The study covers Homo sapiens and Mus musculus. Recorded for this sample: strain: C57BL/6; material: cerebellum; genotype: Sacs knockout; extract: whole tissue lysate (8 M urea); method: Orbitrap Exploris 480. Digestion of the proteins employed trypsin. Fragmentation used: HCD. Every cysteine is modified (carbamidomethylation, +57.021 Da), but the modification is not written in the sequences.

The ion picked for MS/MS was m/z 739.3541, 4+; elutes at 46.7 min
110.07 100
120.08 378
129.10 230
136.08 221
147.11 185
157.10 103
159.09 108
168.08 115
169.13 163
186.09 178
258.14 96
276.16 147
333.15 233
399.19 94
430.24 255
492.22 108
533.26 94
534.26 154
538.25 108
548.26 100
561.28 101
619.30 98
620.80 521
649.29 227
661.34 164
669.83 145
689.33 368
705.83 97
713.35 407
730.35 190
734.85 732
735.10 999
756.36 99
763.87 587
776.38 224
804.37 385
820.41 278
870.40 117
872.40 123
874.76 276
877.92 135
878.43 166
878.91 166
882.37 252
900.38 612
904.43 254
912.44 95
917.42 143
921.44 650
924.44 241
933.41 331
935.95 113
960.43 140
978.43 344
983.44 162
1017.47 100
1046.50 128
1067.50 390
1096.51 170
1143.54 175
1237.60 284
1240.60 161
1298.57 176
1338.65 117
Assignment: QGFPDRESPVSDLTSTGLYQDKQEEK
Confidence: 0.99
PTMs: none; Bond coverage: 17 of 25; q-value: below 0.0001; Protein: Microtubule-associated protein 1B (Map1b, P14873); Residues: 1431-1456; Precursor neutral mass: 2953.387 Da; Residues the ladder does not order: Q1-G2, P4-S8, P9-V10, G17-L18, Q23-E24
Annotation: p-NH3^4 735.10, p-H2O^4 734.85, y_16^2 921.44, b_8-NH3 900.38, y_13^2 763.87, y_12^2 713.35, y_8 1067.50, imm(F) 120.08, y_10 1237.60, y_14^2 820.41, y_23^3 874.76, y_7 904.43, b_3 333.15, y_1-H2O 129.10, b_12-H2O^2 649.29, y_6 776.38, imm(Y) 136.08, y_1 147.11, b_2 186.09, b_12-NH3 1298.57, b_10-NH3 1096.51, b_17-H2O^2 878.91, y_15^2 isotope 878.43, y_5 661.34, y_8^2 534.26, y_2 276.16, y_11^2 669.83, b_8 917.42, y_15^2 877.92, y_11 1338.65, b_2-H2O 168.08, b_18-NH3^2 935.95, b_10-H2O^2 548.26, b_19-NH3^2 1017.47, b_14-H2O^2 756.36, y_10^2 619.30, b_13-H2O^2 705.83, y_2-H2O 258.14, y_16-H2O^2 912.44, internal PVSD 399.19, y_4 533.26
Probably co-isolated: SPWSNKYDPPLEDGAMPSAR, charge 3, m/z 740.01; its peaks: y_4 430.24, y_5 561.28, y_8 804.37, y_9 933.41, b_8 978.43, y_10 1046.50, y_11 1143.54, y_12 1240.60